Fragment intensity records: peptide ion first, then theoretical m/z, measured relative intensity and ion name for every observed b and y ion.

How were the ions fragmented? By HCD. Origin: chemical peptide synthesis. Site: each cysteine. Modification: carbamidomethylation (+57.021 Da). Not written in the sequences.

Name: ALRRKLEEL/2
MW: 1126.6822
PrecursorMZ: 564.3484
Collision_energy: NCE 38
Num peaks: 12
132.102 363 y1+
185.128 91 b2+
261.145 182 y2+
313.216 272 b5++
341.230 91 b3+
434.280 999 b7++
472.288 182 y7++
497.331 363 b4+
498.801 818 b8++
625.426 91 b5+
631.366 91 y5+
787.467 272 y6+

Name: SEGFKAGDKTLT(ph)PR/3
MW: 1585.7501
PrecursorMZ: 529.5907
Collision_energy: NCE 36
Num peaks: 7
175.119 170 y1+
217.082 260 b2+
272.172 999 y2+
274.103 130 b3+
667.317 70 y5+
685.845 40 y12++
792.352 70 b8+

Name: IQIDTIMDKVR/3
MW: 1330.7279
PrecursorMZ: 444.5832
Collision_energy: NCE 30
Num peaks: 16
175.119 420 y1+
242.150 430 b2+
274.187 110 y2+
324.679 100 y5++
381.221 100 y6++
402.282 310 y3+
431.744 390 y7++
489.258 410 y8++
517.309 450 y4+
545.800 480 y9++
571.309 60 b5+
609.829 140 y10++
648.350 999 y5+
761.434 290 y6+
862.482 300 y7+
977.508 390 y8+

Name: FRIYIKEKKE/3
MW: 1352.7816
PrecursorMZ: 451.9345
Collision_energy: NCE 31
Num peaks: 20
148.060 619 y1+
267.150 30 y4++
276.155 280 y2+
304.177 110 b2+
331.198 200 y5++
387.740 80 y6++
404.250 250 y3+
417.261 270 b3+
475.777 120 b7++
525.813 40 y8++
533.293 420 y4+
539.824 330 b8++
580.324 999 b4+
603.872 400 b9++
661.388 529 y5+
693.408 639 b5+
774.472 50 y6+
821.503 160 b6+
950.546 130 b7+
1078.641 50 b8+

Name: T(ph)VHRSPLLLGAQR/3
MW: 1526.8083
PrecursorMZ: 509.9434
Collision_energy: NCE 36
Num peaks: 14
175.119 150 y1+
272.664 40 y5++
303.178 40 y2+
374.215 90 y3+
379.671 20 b6++
431.236 999 y4+
544.320 799 y5+
555.841 120 y10++
624.370 320 y11++
657.404 400 y6+
673.904 130 y12++
770.488 50 y7+
867.541 50 y8+
954.573 40 y9+

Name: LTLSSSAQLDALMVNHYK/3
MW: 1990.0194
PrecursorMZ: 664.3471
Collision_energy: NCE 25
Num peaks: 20
147.113 40 y1+
215.139 472 b2+
310.176 27 y2+
415.255 27 b4+
447.235 13 y3+
561.278 95 y4+
660.346 122 y5+
701.861 108 y12++
745.377 203 y13++
788.415 27 b8+
788.893 338 y14++
791.387 175 y6+
832.409 999 y15++
888.951 985 y16++
904.471 95 y7+
939.475 270 y17++
975.508 108 y8+
1090.535 189 y9+
1203.619 108 y10+
1331.678 27 y11+

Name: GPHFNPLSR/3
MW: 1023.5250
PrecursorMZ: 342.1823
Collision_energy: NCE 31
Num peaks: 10
155.081 30 b2+
175.119 310 y1+
236.648 250 y4++
262.151 999 y2+
292.140 240 b3+
325.656 60 b6++
375.235 619 y3+
439.209 290 b4+
472.288 380 y4+
553.252 230 b5+

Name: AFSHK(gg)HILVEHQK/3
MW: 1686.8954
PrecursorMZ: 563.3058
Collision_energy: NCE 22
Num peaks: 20
147.113 80 y1+
219.113 130 b2+
275.171 100 y2+
306.145 60 b3+
411.704 210 b6++
412.230 80 y3+
433.758 250 y7++
468.246 909 b7++
524.788 629 b8++
541.273 220 y4+
574.322 200 b9++
623.357 250 y9++
640.341 410 y5+
691.886 110 y10++
707.373 300 b11++
735.402 999 y11++
753.425 789 y6+
771.402 280 b12++
822.401 200 b6+
866.509 110 y7+

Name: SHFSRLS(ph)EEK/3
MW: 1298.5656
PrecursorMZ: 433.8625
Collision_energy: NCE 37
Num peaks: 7
147.113 330 y1+
225.098 999 b2+
276.155 110 y2+
308.154 100 b5++
364.696 40 b6++
459.199 10 b4+
615.300 30 b5+

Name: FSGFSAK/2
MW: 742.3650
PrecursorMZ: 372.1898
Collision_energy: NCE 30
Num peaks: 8
147.113 210 y1+
218.150 170 y2+
235.108 100 b2+
292.129 150 b3+
305.182 310 y3+
452.250 90 y4+
509.272 480 y5+
596.304 999 y6+